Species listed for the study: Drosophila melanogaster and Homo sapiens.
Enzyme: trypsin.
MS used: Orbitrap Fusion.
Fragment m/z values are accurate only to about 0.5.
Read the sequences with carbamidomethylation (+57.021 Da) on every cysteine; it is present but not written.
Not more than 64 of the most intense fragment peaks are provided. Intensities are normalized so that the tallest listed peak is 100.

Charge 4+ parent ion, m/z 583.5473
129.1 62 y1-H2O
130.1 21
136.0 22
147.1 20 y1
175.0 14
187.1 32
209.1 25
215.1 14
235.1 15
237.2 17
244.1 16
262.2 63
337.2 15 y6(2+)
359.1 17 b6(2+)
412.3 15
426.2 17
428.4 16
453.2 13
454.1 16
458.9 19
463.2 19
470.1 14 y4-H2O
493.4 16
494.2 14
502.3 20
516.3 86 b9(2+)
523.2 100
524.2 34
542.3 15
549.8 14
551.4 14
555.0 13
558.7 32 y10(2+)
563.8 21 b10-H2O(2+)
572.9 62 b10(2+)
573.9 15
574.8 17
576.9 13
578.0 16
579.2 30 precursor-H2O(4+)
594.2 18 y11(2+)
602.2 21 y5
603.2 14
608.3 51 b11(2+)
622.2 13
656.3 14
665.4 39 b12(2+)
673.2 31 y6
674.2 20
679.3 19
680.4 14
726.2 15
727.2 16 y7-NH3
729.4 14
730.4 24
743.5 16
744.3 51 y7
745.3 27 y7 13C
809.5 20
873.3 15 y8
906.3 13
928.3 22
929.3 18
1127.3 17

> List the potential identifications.
IDHTLHAENLANEEAANNVKK, very strong, 99%

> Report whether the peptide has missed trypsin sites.
After K20; 1 in total.

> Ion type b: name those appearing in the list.
b6, b9, b10, b11 and b12.

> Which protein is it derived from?
U5 small nuclear ribonucleoprotein 200 kDa helicase (Brr2, Q9VUV9, Drosophila melanogaster), residues 239 to 259.

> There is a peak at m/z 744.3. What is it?
The ion observed at m/z 744.3 is y7. It represents the last 7 residues (AANNVKK), charge 1+.